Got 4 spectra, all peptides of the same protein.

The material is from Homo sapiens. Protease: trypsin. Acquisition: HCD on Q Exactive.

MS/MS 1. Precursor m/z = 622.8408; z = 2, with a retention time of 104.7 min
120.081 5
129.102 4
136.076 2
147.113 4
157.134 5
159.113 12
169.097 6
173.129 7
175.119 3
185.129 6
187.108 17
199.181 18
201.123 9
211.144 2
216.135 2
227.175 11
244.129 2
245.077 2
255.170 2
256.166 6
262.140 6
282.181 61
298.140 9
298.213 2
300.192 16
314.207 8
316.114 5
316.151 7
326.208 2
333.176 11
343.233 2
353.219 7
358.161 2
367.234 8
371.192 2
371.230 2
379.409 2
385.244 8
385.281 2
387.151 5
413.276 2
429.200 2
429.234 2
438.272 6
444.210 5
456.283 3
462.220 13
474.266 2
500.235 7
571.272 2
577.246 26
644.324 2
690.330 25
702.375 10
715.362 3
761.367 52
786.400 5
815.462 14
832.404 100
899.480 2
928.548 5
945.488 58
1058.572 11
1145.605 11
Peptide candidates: {"VSILAAIDEAS[Formyl]K": 0.90}
Fragment assignments: 129.102: y(1)-H2O+, 147.113: y(1)+, 157.134: int LA-CO, 159.113: a(2)+, 169.097: b(2)-H2O+, 173.129: int SI-CO, 185.129: int LA, 187.108: b(2)+, 199.181: int IL-CO, 201.123: int SI, 227.175: int IL, 244.129: y(2)-H2O+, 245.077: int DE, 256.166: int LAA, 262.140: y(2)+, 282.181: b(3)-H2O+, 298.213: int ILA, 300.192: b(3)+, 314.207: int SIL, 316.114: int DEA, 316.151: y(3)-NH3+, 333.176: y(3)+, 358.161: int IDE, 371.192: int AAID, 385.244: int SILA, 385.281: a(4)+, 413.276: b(4)+, 429.200: int AIDE, 444.210: y(4)-H2O+, 462.220: y(4)+, 577.246: y(5)+, 690.330: y(6)+, 761.367: y(7)+, 832.404: y(8)+, 945.488: y(9)+, 1058.572: y(10)+, 1145.605: y(11)+

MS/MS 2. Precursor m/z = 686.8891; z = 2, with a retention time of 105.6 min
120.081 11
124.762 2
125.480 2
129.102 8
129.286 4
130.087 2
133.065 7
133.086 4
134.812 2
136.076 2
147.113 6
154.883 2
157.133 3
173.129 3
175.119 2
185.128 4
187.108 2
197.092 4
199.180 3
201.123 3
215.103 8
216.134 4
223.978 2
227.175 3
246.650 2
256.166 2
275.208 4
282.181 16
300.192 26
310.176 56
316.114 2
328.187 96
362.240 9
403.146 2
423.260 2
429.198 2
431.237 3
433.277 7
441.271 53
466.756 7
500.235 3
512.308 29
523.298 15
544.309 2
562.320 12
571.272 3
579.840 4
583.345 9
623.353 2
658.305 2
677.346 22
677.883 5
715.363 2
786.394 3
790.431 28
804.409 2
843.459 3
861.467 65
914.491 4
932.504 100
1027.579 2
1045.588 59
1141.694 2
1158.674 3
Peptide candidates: {"[Formyl]-VSILAAIDEASKK": 0.85}
Fragment assignments: 129.102: y(1)-H2O+, 130.087: y(1)-NH3+, 147.113: y(1)+, 157.133: int LA-CO, 173.129: int SI-CO, 185.128: int LA, 187.108: a(2)+, 197.092: b(2)-H2O+, 199.180: int IL-CO, 201.123: int SI, 215.103: b(2)+, 216.134: int SK, 227.175: int IL, 256.166: int LAA, 275.208: y(2)+, 300.192: a(3)+, 310.176: b(3)-H2O+, 316.114: int DEA, 328.187: b(3)+, 362.240: y(3)+, 403.146: int DEAS, 423.260: b(4)-H2O+, 429.198: int AIDE, 431.237: y(8)++, 433.277: y(4)+, 441.271: b(4)+, 466.756: y(9)++, 512.308: b(5)+, 523.298: y(10)++, 544.309: y(5)-H2O+, 562.320: y(5)+, 579.840: y(11)++, 583.345: b(6)+, 623.353: y(12)++, 677.346: y(6)+, 677.883: p-H2O++, 790.431: y(7)+, 843.459: y(8)-H2O+, 861.467: y(8)+, 914.491: y(9)-H2O+, 932.504: y(9)+, 1027.579: y(10)-H2O+, 1045.588: y(10)+, 1158.674: y(11)+

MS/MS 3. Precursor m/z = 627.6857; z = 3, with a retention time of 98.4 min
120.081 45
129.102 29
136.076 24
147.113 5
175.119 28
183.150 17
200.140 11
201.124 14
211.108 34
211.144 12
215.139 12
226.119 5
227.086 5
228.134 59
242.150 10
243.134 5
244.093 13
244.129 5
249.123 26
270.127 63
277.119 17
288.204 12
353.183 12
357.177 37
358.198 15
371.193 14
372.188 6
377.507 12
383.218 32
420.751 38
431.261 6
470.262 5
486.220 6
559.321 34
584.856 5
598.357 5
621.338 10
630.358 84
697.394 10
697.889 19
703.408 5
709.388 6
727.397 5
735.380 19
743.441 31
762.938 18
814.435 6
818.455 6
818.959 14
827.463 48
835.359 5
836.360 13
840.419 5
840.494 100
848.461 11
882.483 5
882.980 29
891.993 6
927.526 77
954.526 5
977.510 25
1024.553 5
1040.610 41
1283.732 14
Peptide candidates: {"VQELQDKLSPLAQE[Methyl]LR": 0.90}
Fragment assignments: 175.119: y(1)+, 183.150: int PL-CO, 200.140: a(2)+, 201.124: int LS, 211.108: b(2)-NH3+, 211.144: int PL, 215.139: int EL-CO, 228.134: b(2)+, 242.150: int LQ, 243.134: int EL, 244.093: int QD, 244.129: int DK, 288.204: y(2)+, 353.183: int QEL-H2O, 357.177: b(3)+, 371.193: int QEL, 372.188: int QDK, 420.751: y(7)++, 431.261: y(3)+, 470.262: b(4)+, 486.220: int ELQD, 559.321: y(4)+, 584.856: y(10)++, 630.358: y(5)+, 697.394: y(12)-H2O++, 697.889: y(12)-NH3++, 743.441: y(6)+, 762.938: y(13)++, 818.455: y(14)-H2O++, 827.463: y(14)++, 840.494: y(7)+, 882.483: y(15)-H2O++, 882.980: y(15)-NH3++, 927.526: y(8)+, 954.526: b(8)+, 1040.610: y(9)+, 1283.732: y(11)+

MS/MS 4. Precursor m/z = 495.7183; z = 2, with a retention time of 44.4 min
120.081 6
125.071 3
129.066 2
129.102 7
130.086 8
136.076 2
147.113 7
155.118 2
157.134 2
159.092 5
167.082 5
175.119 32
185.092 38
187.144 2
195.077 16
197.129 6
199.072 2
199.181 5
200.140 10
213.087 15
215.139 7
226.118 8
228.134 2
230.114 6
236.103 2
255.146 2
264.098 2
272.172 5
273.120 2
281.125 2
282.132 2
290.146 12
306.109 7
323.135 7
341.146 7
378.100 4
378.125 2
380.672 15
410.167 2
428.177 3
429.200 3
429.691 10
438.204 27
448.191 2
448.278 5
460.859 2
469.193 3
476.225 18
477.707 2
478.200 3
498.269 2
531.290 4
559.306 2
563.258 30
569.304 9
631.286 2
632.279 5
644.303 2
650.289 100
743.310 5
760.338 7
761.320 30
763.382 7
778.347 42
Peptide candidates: {"DPQSSWDR": 0.99}
Fragment assignments: 159.092: Imm-W, 175.119: y(1)+, 185.092: a(2)+, 195.077: b(2)-H2O+, 213.087: b(2)+, 226.118: int PQ, 273.120: y(2)-NH3+, 282.132: y(4)++, 290.146: y(2)+, 323.135: b(3)-H2O+, 341.146: b(3)+, 380.672: y(6)-H2O++, 410.167: b(4)-H2O+, 428.177: b(4)+, 429.200: y(7)-H2O++, 429.691: y(7)-NH3++, 438.204: y(7)++, 476.225: y(3)+, 563.258: y(4)+, 632.279: y(5)-H2O+, 650.289: y(5)+, 760.338: y(6)-H2O+, 761.320: y(6)-NH3+, 778.347: y(6)+

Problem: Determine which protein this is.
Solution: Apolipoprotein A-I (APOA1, P15497, Bos taurus).

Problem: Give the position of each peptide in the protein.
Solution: DPQSSWDR (26-33), VQELQDKLSPLAQELR (157-172), VSILAAIDEASK (249-260), VSILAAIDEASKK (249-261).

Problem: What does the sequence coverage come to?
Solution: Coverage: 37 of 265 residues, 14%.